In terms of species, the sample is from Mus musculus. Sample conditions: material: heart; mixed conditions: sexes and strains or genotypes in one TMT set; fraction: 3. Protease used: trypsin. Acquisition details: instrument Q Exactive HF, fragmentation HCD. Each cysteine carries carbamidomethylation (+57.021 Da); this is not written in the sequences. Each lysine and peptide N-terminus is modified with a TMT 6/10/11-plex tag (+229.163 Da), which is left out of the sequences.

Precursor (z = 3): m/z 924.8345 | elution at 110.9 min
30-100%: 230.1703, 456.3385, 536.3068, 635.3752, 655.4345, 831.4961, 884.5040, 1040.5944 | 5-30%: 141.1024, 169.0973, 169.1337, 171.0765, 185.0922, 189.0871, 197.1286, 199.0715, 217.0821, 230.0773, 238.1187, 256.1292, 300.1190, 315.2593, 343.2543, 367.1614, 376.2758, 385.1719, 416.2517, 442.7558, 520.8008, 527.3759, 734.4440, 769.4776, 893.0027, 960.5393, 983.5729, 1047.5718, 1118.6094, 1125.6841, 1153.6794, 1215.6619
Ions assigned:
- 376.2758: y1
- 536.3068: y2
- 635.3752: y3
- 734.4440: y4
- 831.4961: y5
- 416.2517: y5^2+
- 960.5393: y6
- 1047.5718: y7
- 1118.6094: y8
- 1215.6619: y9
- 343.2543: b1
- 456.3385: b2
- 527.3759: b3
- 655.4345: b4
- 769.4776: b5
- 884.5040: b6
- 983.5729: b7
- 1040.5944: b8
- 1153.6794: b9
- 315.2593: a1
- 1125.6841: a9
- 141.1024: internal PA-CO
- 169.0973: internal PA
- 169.1337: internal PV-CO
- 171.0765: internal TS-H2O
- 185.0922: internal SP
- 189.0871: internal TS
- 197.1286: internal PV
- 199.0715: internal SE-H2O
- 217.0821: internal SE
- 230.0773: internal ND
- 238.1187: internal SPA-H2O
- 256.1292: internal SPA
- 385.1719: internal PASE
- 230.1703: whole tag
Candidate sequences:
1) IIAQNDVGLSETSPASEPVVCK - very high
Matched intensity: 94% | Bonds covered: 18 of 21 | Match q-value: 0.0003 | From protein: Titin (Ttn, A2ASS6) | Taxon: Mus musculus | Observed mass: 2771.482 Da | Order not fixed by the main ion series: S10-S13